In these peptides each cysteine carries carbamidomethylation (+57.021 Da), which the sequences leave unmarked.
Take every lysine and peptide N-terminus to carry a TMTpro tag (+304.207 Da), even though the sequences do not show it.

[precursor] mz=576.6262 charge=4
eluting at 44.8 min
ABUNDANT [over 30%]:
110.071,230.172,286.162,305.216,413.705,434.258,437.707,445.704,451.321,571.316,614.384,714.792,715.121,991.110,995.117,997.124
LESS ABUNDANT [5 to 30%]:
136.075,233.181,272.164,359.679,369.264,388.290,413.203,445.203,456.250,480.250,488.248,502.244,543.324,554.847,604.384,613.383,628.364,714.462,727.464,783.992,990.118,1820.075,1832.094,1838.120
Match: KLEEVVNKK (prob. 90%)
Chemical formula: C80[13C]28H187N17[15N]8O27
Precursor mass error: +1.1 ppm
Explained intensity: 15%
Peak labels: y1 at 451.32 | whole tag at 305.22 | b4 2+ at 554.85 | b5 2+ at 604.38 | b1 2+ at 369.26 | y8 2+ at 783.99

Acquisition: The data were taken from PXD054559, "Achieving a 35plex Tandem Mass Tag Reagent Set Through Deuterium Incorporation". This one is from Homo sapiens. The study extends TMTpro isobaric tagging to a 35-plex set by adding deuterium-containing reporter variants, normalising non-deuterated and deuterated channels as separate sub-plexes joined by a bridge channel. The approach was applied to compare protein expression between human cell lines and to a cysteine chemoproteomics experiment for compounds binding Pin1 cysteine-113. Conditions of this sample: material: cells. Proteolysis was carried out with trypsin. The spectra were recorded with HCD fragmentation.